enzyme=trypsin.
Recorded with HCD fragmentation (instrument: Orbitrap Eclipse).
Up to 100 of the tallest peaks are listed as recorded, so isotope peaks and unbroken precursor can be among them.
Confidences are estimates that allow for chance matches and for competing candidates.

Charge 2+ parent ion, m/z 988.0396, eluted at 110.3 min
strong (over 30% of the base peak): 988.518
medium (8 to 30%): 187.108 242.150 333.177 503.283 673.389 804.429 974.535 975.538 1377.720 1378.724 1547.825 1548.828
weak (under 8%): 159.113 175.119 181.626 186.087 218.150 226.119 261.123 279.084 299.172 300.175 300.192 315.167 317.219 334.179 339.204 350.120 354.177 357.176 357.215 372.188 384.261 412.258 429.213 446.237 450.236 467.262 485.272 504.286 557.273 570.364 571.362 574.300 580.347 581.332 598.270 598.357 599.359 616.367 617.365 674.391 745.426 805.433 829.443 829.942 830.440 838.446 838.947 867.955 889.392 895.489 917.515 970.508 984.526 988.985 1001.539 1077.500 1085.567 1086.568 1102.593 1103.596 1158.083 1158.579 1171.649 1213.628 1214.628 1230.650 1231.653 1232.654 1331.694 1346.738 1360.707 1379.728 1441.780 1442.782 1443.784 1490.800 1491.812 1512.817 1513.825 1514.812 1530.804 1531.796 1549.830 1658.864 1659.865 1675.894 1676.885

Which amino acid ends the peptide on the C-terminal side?
K, lysine.

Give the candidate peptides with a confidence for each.
SVIQGLFQQGLMGIGIDAK [near certain]

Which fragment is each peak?
159.113 a2; 186.087 int. QG; 187.108 b2; 218.150 y2; 242.150 int. IQ; 299.172 int. IQG; 300.175 int. IQG iso1; 300.192 b3; 315.167 y3-H2O; 333.177 y3; 334.179 y3 iso1; 357.176 int. GIDA; 412.258 int. IQGL; 446.237 int. QGLF; 467.262 b5-H2O; 485.272 b5; 503.283 y5; 504.286 y5 iso1; 570.364 a6; 571.362 a6 iso1; 580.347 b6-H2O; 581.332 b6-NH3; 598.357 b6; 599.359 b6 iso1; 616.367 y6; 617.365 y6 iso1; 673.389 y7; 674.391 y7 iso1; 745.426 b7; 804.429 y8; 805.433 y8 iso1; 829.443 y16-H2O^2+; 829.942 y16-H2O^2+ iso1; 830.440 y16-H2O^2+ iso2; 838.446 y16^2+; 838.947 y16^2+ iso1; 917.515 y9; 974.535 y10; 975.538 y10 iso1; 1001.539 b9; 1085.567 y11-NH3; 1086.568 y11-NH3 iso1; 1102.593 y11; 1103.596 y11 iso1; 1171.649 b11; 1213.628 y12-NH3; 1214.628 y12-NH3 iso1; 1230.650 y12; 1231.653 y12 iso1; 1232.654 y12 iso2; 1377.720 y13; 1378.724 y13 iso1; 1379.728 y13 iso2; 1490.800 y14; 1491.812 y14 iso1; 1530.804 y15-NH3; 1531.796 y15-NH3 iso1; 1547.825 y15; 1548.828 y15 iso1; 1549.830 y15 iso2; 1658.864 y16-NH3; 1659.865 y16-NH3 iso1; 1675.894 y16; 1676.885 y16 iso1

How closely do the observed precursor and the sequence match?
Since the calculated m/z is 988.0377, the error works out to +1.9 ppm.

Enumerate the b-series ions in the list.
b2, b3, b5, b6, b7, b9 and b11.